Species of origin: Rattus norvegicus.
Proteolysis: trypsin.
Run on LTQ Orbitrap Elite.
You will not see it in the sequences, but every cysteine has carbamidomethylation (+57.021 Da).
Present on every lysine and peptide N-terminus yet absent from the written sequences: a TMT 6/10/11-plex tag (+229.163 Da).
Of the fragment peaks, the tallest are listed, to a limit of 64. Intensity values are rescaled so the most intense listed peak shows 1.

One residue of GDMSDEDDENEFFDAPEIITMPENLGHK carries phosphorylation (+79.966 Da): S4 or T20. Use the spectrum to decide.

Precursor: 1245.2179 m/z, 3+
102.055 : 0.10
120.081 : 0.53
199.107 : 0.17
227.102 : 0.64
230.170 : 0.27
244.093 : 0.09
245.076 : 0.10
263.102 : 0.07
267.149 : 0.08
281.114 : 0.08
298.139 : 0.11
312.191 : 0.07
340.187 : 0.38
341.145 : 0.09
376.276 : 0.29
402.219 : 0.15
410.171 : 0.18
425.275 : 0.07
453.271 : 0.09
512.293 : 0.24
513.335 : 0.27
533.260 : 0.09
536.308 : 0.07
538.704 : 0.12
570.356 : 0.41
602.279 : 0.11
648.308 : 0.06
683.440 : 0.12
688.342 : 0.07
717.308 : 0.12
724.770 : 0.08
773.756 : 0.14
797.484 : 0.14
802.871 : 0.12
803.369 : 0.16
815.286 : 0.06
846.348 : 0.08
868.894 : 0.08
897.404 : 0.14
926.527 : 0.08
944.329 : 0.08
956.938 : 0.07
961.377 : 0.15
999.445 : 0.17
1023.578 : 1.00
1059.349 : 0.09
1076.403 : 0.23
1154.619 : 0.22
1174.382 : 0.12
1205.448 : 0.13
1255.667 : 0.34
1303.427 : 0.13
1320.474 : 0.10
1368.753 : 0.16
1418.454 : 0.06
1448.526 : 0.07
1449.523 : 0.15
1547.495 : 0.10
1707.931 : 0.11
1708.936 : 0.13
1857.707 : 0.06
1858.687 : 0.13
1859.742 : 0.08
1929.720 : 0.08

The site that agrees with y9 at 1255.667, b9 at 1303.427 and y10 at 1368.753 is S4 and not T20. The modification is on S4: GDMS(+79.97)DEDDENEFFDAPEIITMPENLGHK.

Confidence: confident, 99%
Fragment annotation: y7 at 1023.578 | internal PE at 227.102 | immonium F at 120.081 | y3 at 570.356 | internal PEI at 340.187 | y9 at 1255.667 | y1 at 376.276 | y2 at 513.335 | intact tag at 230.170 | y7++ at 512.293 | b8-H3PO4 at 1076.403 | y8 at 1154.619 | internal FFD at 410.171 | internal PE-CO at 199.107 | y10 at 1368.753 | b7-H3PO4 at 961.377 | b2 at 402.219 | y5 at 797.484 | b9-H3PO4 at 1205.448 | y13 isotope at 1708.936 | b9 at 1303.427 | b8 at 1174.382 | y4 at 683.440 | b5-H3PO4 at 717.308 | internal APE at 298.139 | y13 at 1707.931 | b4-H3PO4 at 602.279 | internal DE at 245.076 | immonium E at 102.055 | internal EN at 244.093 | internal PEN at 341.145 | internal PEII at 453.271 | b3 at 533.260 | b7 at 1059.349 | y6 at 926.527 | b6-H3PO4 at 846.348 | b6 at 944.329 | internal FD at 263.102 | b11-H3PO4 at 1448.526 | b14-H3PO4 at 1857.707 | b5 at 815.286 | internal PENLGH at 648.308